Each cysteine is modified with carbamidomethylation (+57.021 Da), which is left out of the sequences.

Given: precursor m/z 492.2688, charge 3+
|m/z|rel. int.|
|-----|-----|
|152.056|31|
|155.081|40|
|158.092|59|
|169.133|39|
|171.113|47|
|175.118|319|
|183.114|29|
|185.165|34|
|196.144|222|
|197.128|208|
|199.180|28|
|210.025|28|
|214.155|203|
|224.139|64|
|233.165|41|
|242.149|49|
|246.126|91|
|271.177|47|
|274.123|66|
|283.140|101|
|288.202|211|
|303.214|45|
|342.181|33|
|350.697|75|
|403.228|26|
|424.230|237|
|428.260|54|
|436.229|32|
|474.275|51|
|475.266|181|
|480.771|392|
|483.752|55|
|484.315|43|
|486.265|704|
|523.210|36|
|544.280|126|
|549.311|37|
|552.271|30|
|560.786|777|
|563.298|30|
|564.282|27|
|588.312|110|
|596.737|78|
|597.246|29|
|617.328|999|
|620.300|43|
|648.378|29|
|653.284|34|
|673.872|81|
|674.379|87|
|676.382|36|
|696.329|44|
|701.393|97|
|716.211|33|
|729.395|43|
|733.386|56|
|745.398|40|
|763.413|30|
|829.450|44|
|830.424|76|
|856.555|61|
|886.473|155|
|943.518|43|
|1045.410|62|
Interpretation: QILCLFRPQSGR [99%]
Molecular formula: C64H107N21O17S; Calculated mass: 1473.7875 Da; Mass error: -2.0 ppm; Matched intensity: 62%; Source protein: 2'-deoxynucleoside 5'-phosphate N-hydrolase 1 (Dnph1, G3HYT5); Protein positions: 103-114
Peaks accounted for: 175.12 -> y1, 544.28 -> y5, 350.70 -> y6++, 424.23 -> y7++, 480.77 -> y8++, 560.79 -> y9++, 617.33 -> y10++, 673.87 -> y11++, 242.15 -> b2, 158.09 -> y1-NH3, 342.18 -> y6-NH3++, 830.42 -> y7-NH3, 552.27 -> y9-NH3++, 224.14 -> b2-H2O, 214.16 -> a2, 486.27 -> precursor-H2O+++, 246.13 -> LC-CO internal, 274.12 -> LC internal, 674.38 -> y11++ M+1

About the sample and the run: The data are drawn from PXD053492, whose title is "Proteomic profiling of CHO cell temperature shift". The sample was taken from Cricetulus griseus. Recorded for this sample: strain: CHO-K1 (monoclonal antibody producing); material: cells; medium: SFM-II; treatment: 37 °C (no shift). Digestion protease: trypsin. Which instrument and fragmentation? Orbitrap Eclipse and HCD.